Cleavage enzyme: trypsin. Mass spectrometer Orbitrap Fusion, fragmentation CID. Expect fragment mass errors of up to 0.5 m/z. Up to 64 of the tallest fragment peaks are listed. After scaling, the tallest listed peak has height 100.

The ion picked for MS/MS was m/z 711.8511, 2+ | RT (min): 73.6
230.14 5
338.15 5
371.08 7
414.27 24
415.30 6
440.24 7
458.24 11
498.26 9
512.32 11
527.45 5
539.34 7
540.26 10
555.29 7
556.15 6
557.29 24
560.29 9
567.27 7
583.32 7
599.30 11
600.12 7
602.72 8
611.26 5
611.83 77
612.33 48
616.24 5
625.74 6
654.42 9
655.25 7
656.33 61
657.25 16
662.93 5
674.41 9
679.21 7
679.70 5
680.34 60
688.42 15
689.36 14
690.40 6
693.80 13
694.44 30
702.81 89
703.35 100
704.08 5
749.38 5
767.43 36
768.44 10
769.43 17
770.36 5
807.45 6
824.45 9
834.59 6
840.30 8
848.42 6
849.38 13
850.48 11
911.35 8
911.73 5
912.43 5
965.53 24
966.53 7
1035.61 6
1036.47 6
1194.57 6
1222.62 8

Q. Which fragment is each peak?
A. 338.15 = y2, 498.26 = y3, 599.30 = y4, 656.33 = y5, 769.43 = y6, 1222.62 = y11, 611.83 = y11++, 512.32 = b5, 583.32 = b6, 654.42 = b7, 767.43 = b8, 824.45 = b9, 749.38 = b8-H2O, 703.35 = precursor-H2O++, 657.25 = y5 iso1, 768.44 = b8 iso1, 770.36 = y6 iso1

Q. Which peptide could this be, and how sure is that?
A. VTPDVAALGTC(+57.02)YR
Chance of being right: 99%

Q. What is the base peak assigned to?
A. That's precursor-H2O++ at m/z 703.35, in other words the whole peptide after loss of water.

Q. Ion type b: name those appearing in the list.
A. b5, b6, b7, b8 and b9.

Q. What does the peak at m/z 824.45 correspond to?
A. You are looking at b9 at m/z 824.45, which corresponds to the first 9 residues (VTPDVAALG), charge 1+.

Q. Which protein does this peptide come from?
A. Peptidase S53 domain-containing protein (AB1Y20_021266, A0AB34JK48), residues 415 to 427.